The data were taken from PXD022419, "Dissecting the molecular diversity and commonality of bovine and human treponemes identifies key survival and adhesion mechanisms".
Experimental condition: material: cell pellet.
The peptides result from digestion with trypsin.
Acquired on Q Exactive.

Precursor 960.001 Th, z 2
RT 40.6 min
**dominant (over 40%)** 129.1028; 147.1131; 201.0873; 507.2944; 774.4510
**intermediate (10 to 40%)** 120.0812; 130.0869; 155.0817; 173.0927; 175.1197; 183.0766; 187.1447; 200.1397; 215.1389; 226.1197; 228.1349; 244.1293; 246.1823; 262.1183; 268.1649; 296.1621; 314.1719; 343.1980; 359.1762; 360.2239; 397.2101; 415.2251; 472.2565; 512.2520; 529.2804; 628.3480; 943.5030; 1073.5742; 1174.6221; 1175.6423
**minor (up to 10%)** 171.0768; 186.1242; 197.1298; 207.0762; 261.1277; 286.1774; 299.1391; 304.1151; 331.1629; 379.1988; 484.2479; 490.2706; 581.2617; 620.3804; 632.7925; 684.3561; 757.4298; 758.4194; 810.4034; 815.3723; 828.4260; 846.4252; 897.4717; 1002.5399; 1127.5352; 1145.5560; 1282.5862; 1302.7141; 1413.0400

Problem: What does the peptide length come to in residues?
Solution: Residue count: 18.

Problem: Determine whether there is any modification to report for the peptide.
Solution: No, none to report.

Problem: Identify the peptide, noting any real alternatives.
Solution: EALTSDKTANNPGIFNVK
Estimated probability: 0.99

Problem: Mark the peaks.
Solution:
  120.0812 imm. F
  129.1028 y1-H2O
  130.0869 y1-NH3
  147.1131 y1
  155.0817 int. PG
  173.0927 a2
  183.0766 b2-H2O
  187.1447 int. LT-CO
  197.1298 int. LT-H2O
  201.0873 b2
  215.1389 int. LT
  244.1293 int. DK
  246.1823 y2
  262.1183 int. FN
  268.1649 int. PGI
  286.1774 a3
  296.1621 b3-H2O
  304.1151 int. TSD
  314.1719 b3
  331.1629 int. SDK
  343.1980 y3-NH3
  360.2239 y3
  397.2101 b4-H2O
  415.2251 b4
  484.2479 b5-H2O
  490.2706 y4-NH3
  507.2944 y4
  529.2804 int. PGIFN
  620.3804 y5
  628.3480 int. PGIFNV
  757.4298 y7-NH3
  774.4510 y7
  846.4252 b8
  1002.5399 y9
  1073.5742 y10
  1127.5352 b11-H2O
  1145.5560 b11
  1174.6221 y11
  1282.5862 b13-NH3
  1302.7141 y12

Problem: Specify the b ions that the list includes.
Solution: b2, b3, b4, b8 and b11.

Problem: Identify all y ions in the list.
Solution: y1, y2, y3, y4, y5, y7, y9, y10, y11 and y12.

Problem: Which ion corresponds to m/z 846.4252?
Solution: m/z 846.4252, ion b8, the first 8 residues (EALTSDKT), charge 1+.